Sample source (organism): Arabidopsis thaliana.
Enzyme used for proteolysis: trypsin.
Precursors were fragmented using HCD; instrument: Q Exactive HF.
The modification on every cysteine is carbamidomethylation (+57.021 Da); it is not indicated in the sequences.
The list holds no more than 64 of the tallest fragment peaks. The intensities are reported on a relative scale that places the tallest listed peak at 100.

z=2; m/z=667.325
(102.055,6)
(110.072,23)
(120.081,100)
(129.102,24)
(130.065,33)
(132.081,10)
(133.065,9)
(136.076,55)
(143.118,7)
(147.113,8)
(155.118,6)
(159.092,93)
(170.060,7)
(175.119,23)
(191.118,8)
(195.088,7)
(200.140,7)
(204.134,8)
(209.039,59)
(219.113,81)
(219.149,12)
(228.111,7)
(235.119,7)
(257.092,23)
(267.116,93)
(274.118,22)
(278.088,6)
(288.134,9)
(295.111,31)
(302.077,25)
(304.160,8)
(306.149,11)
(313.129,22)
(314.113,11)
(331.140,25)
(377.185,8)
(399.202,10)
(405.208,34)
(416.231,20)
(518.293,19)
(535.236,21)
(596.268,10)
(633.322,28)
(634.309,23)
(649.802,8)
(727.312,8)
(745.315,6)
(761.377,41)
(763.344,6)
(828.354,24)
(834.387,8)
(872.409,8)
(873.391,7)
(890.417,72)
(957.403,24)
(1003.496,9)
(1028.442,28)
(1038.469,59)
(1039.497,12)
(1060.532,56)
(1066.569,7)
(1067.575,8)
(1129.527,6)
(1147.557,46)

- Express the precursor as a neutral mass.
  It is 1332.635 Da, since (m/z − 1.00728) × 2 gives that value.

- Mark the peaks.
  - Imm-W, 159.092
- y(7), 890.417
- y(9), 1060.532
- y(10), 1147.557
- y(6), 761.377
- y(3), 405.208
- y(5), 633.322
- b(3), 331.140
- y(1), 175.119
- b(2), 274.118
- b(3)-H2O, 313.129
- y(4), 518.293
- y(8), 1003.496
- y(7)-H2O, 872.409
- y(2), 304.160
- y(7)-NH3, 873.391
- y(10)-H2O, 1129.527
- Imm-E, 102.055

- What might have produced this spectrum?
  WSGIEQDITER
Confidence in the match: very high

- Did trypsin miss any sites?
  None present.

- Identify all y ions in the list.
  y1, y2, y3, y4, y5, y6, y7, y8, y9 and y10.

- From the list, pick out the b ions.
  b2 and b3.

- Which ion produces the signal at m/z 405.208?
  The ion y(3) accounts for m/z 405.208: the last 3 residues (TER), charge 1+.